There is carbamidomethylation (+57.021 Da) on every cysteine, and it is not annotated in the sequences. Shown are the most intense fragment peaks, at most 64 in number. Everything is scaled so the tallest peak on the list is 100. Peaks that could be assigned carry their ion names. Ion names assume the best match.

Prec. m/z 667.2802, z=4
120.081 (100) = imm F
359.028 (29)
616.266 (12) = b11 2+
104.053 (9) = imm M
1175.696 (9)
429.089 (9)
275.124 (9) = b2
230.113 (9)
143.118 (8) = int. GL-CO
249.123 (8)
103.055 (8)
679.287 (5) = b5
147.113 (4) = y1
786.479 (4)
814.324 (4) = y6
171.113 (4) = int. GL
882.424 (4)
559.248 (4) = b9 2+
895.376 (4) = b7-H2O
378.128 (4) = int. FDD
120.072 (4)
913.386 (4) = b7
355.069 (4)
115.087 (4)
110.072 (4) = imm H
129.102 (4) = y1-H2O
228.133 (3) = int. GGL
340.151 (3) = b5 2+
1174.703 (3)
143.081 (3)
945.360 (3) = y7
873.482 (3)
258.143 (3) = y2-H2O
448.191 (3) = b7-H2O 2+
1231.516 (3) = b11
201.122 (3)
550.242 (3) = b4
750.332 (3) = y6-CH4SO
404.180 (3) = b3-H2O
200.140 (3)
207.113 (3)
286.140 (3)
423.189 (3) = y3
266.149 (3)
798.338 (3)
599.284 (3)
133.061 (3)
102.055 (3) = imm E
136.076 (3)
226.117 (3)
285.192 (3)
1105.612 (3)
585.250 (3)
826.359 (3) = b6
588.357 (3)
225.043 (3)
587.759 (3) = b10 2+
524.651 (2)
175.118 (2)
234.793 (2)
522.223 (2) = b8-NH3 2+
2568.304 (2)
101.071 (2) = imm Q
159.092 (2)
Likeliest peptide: HHFQEFSFGGGLFDDMFEDM(ox)EK [favoured, 80%] or HHFQEFSFGGGLFDDM(ox)FEDMEK [outside chance, 15%]
Protein: DnaJ homolog subfamily B member 9 (DNAJB9, Q9UBS3) | Taxon: Homo sapiens

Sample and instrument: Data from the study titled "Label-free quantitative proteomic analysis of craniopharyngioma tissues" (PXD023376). Species sampled: Homo sapiens. Experimental condition: material: tumor tissue; clinical group: adamantinomatous craniopharyngioma. The digest was prepared with trypsin. Acquisition details: instrument Q Exactive Plus, fragmentation HCD.